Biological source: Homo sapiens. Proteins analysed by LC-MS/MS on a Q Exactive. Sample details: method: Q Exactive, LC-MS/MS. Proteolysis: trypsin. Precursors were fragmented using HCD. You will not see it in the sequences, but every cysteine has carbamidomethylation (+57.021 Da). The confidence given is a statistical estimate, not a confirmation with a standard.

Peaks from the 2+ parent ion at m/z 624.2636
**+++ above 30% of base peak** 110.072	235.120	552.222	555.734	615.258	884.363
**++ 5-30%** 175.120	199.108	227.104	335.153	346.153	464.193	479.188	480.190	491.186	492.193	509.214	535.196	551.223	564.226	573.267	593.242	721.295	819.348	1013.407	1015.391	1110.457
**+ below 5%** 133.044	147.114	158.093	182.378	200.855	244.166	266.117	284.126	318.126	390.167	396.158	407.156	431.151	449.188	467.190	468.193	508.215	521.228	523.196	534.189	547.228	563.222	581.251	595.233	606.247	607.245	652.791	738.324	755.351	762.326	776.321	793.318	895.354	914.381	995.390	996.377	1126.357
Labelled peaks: 175.120 is y1 | 335.153 is y2 | 464.193 is y3 | 593.242 is y4 | 721.295 is y5 | 884.363 is y6 | 1013.407 is y7 | 1110.457 is y8 | 555.734 is y8^2+ | 235.120 is b2 | 158.093 is y1-NH3 | 318.126 is y2-NH3 | 995.390 is y7-H2O | 996.377 is y7-NH3 | 346.153 is b3-H2O | 509.214 is b4-H2O | 895.354 is b7-H2O | 615.258 is prec-H2O^2+ | 199.108 is int PE-CO | 227.104 is int PE | 390.167 is int PEY | 110.072 is immonium H | 133.044 is immonium C(cam)
Possible identities: {"HPEYQEQ[+0.9840]CR": "99%"}
Elemental formula: C51H74N16O19S
Calculated mass: 1246.5037 Da
Precursor mass error: +7.2 ppm
Share of listed intensity explained: 70%
Backbone bonds with an ion: 8 of 8
Precursor neutral mass: 1246.513 Da